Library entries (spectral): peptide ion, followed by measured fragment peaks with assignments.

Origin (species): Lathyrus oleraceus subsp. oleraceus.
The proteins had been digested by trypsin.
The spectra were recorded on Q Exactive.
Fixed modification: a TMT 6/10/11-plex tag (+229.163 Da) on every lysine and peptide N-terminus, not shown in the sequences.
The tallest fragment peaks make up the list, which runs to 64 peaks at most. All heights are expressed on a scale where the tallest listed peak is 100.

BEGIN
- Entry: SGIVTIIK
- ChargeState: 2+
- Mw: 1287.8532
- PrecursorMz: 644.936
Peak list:
110.071=4
120.081=19
136.076=1
173.150=5
175.119=3
186.153=4
188.160=2
201.124=1
215.139=2
230.170=43 whole tag
248.181=2
253.245=100
255.250=82
257.258=54
259.264=30
287.192=1
289.207=5 a1
296.197=2
315.177=1
317.202=9 b1
346.229=3 a2
351.312=2
353.218=1
374.223=20 b2
376.275=24 y1
441.312=2
459.313=21 a3
466.303=1
487.308=29 b3
489.360=19 y2
517.274=1
528.341=1
558.381=6 a4
586.376=23 b4
602.444=9 y3
635.929=1 p-H2O²⁺
659.426=2 a5
669.413=11 b5-H2O
687.423=31 b5
703.491=15 y4
719.423=1
743.423=1
745.421=3
772.511=4 a6
782.497=7 b6-H2O
800.507=11 b6
802.559=9 y5
832.454=3
846.544=8
874.543=23
913.593=5 b7
915.645=1 y6
945.576=1
971.588=10
972.666=2 y7
1056.681=10
1059.697=3
1084.679=9
1130.737=2
1131.733=10
1133.746=17
1212.734=7
1269.756=3
1288.860=50 p
END
Probability correct: 99%

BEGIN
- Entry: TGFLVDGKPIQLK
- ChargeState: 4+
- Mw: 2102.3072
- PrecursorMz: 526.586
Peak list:
110.072=2
120.081=7 Imm-F
136.076=3
173.150=4
175.119=2
183.149=25 int(PI-CO)
186.153=4
188.159=3
197.129=3
211.144=6 int(PI)
215.102=2 int(VD)
230.170=85 whole tag
242.150=2 int(IQ)
248.180=3
253.248=65
255.254=59
257.261=43
259.268=25
303.223=4 a1
313.243=6
331.218=9 b1
339.203=8 int(PIQ)
344.213=2
351.312=2
370.229=2 b2-H2O
376.275=45 y1
386.260=2
387.291=6 int(GK-CO)
388.239=30 b2
415.287=18 int(GK)
457.326=2
489.360=38 y2
502.318=14
506.247=3
507.313=45 a3
512.303=2
530.313=32 int(DGK)
534.305=2
535.308=100 b3
597.428=2
599.412=7 y3-H2O
600.391=13 y3-NH3
617.418=23 y3
620.396=15 a4
630.383=3 b4-H2O
647.389=2
648.391=61 b4
712.456=4
719.468=3 y9-H2O²⁺
730.510=4
740.449=2
747.458=5 b5
827.554=20 y5
862.490=7 b6
936.535=9
1085.713=2
1201.745=4
1230.762=4
1241.840=18 y7
1248.770=25 a8
1257.756=8
1276.766=38 b8
1356.861=26 y8
1455.928=4 y9
END
Probability correct: 99%

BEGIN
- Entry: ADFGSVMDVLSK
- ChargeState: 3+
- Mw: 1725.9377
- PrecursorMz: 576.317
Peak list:
120.081=10 Imm-F
136.076=4
167.082=5
173.128=5
173.149=6
186.153=5
187.144=5
188.160=6
195.076=6
201.123=4
213.087=7
230.170=97 whole tag
241.081=5
247.075=6
247.196=5
248.180=4
253.248=98
255.256=100
257.262=96
259.267=70
273.212=4 a1
301.207=4 b1
315.258=4
331.253=4
349.243=14
351.311=5
376.275=83 y1
377.239=33
415.286=4
416.232=15 b2
462.326=8
463.307=45 y2
489.360=25
490.322=27
528.372=5
529.335=5
546.279=4
563.303=9 b3
590.410=14
591.370=7
619.365=47
620.323=12 b4
641.418=5
658.375=6
679.362=15 a5
689.346=31 b5-H2O
707.356=43 b5
720.413=12
739.402=8
748.407=36
778.424=9 a6
787.422=8
788.415=12 b6-H2O
790.487=6 y5
805.428=5
806.425=22 b6
821.457=5
831.445=18
846.453=5
849.454=13
914.447=8
1052.494=30 b8
1601.119=5
1694.669=6
END
Probability correct: 90%

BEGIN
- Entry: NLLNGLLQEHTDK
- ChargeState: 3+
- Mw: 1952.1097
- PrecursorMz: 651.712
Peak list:
110.072=38 Imm-H
120.081=6
136.075=3
172.072=3 int(NG)
173.150=3
175.119=3
186.153=3
212.103=2
213.087=2
221.103=7 int(HT-H2O)
229.167=2
230.170=52 whole tag
239.113=4 int(HT)
242.150=3 int(LQ)
247.197=2
248.181=2
249.098=5 int(EH-H2O)
253.247=74
255.250=57
257.259=36
258.109=3 int(QE)
259.267=23
261.228=2
267.108=5 int(EH)
273.212=2
285.156=4 int(LNG)
285.694=4
303.178=2
316.218=3 a1
342.716=2
344.213=25 b1
350.146=2
354.140=2 int(HTD)
362.682=2
375.273=2
376.275=53 y1
411.718=2
429.302=12 a2
457.297=47 b2
473.327=2
491.302=27 y2
542.386=3 a3
570.381=33 b3
574.340=3 y3-H2O
592.350=44 y3
602.335=5
656.428=2 a4
684.424=23 b4
711.397=22 y4-H2O
713.449=4 a5
724.420=3 b5-NH3
729.409=25 y4
740.442=3
741.445=100 b5
809.508=4
826.534=28 a6
837.501=5 b6-NH3
840.440=3 y5-H2O
854.530=44 b6
858.454=8 y5
967.614=15 b7
969.486=2 y6-NH3
1095.670=6 b8
1224.711=3 b9
END
Probability correct: 99%

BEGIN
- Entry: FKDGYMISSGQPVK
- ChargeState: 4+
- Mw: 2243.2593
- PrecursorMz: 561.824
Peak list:
110.071=5
117.066=2 int(SG-CO)
120.081=1 Imm-F
136.076=4 Imm-Y
145.061=4 int(SG)
147.076=3 int(SS-CO)
157.061=3 int(SS-H2O)
162.087=2
169.133=9 int(PV-CO)
173.150=3
175.071=3 int(SS)
175.119=2
186.087=3 int(GQ)
186.153=2
197.128=2 int(PV)
214.082=2
230.170=25 whole tag
248.180=4
249.119=2
253.248=55
255.251=44
257.259=23
259.267=17
273.119=2 int(SGQ)
290.146=2
349.244=2 a1
359.249=2 y1-NH3
376.275=52 y1
377.241=1 b1
453.276=2
473.328=2
475.344=28 y2
485.328=1
520.810=3
534.810=3
572.396=65 y3
600.328=2
683.428=2 y4-NH3
694.408=1
695.404=2
726.393=2
735.900=2
740.450=1 y5-NH3
744.398=2 b9²⁺
777.536=3
849.527=49 b3
886.490=3
906.535=28 b4
914.499=2
915.492=2
970.539=2
1041.608=82 a5
1045.533=2
1069.608=100 b5
1172.655=43 a6
1176.838=1
1200.648=91 b6
1285.730=10 a7
1313.730=19 b7
1372.773=3 a8
1382.752=11 b8-H2O
1400.763=10 b8
1630.347=1
1685.039=6
END
Probability correct: 99%